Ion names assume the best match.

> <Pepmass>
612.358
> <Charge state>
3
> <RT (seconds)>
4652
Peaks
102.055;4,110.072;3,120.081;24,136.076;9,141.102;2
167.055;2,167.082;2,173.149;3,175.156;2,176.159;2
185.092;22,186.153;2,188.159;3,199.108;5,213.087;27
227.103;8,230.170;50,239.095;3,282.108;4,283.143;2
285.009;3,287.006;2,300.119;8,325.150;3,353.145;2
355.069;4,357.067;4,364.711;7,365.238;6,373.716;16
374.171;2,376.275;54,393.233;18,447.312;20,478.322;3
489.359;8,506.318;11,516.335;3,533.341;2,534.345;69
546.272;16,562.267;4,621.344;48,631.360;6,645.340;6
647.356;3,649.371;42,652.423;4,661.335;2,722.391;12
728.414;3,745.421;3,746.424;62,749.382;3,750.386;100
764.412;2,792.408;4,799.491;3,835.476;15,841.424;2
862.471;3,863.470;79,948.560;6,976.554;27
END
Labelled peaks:
y1: 376.275
y2: 447.312
y3: 534.345
y4: 649.371
y5: 746.424
y5++: 373.716
b1: 393.233
b2: 506.318
b3: 621.344
b4: 750.386
b5: 863.470
b6: 976.554
y3-H2O: 516.335
y4-H2O: 631.360
y5-H2O: 728.414
y5-H2O++: 364.711
a1: 365.238
a2: 478.322
a4: 722.391
a5: 835.476
a6: 948.560
int(PD-CO): 185.092
int(PD): 213.087
int(PDS-H2O): 282.108
int(PDS): 300.119
Imm-E: 102.055
Imm-Y: 136.076
cleaved tag: 230.170
Proposed peptide: (+229.16)-YIDELLIPDSAK(+229.16)
Est. probability: 0.99
Calculated mass: 1834.0494 Da | Share of listed intensity explained: 83% | Taxon: Homo sapiens | Order taken from the database: none

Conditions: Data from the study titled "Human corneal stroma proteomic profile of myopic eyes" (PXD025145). Species sampled: Homo sapiens. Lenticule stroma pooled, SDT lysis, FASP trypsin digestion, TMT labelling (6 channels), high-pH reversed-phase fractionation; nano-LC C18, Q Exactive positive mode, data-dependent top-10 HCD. Experimental condition: run type: fraction series; material: corneal stroma tissue (surgical lenticule); clinical group: myopia; tmt channels: low myopia (3 pools) and high myopia (3 pools); fraction: fraction 8. Cleavage enzyme: trypsin. Spectra were acquired by HCD fragmentation; the instrument was Q Exactive.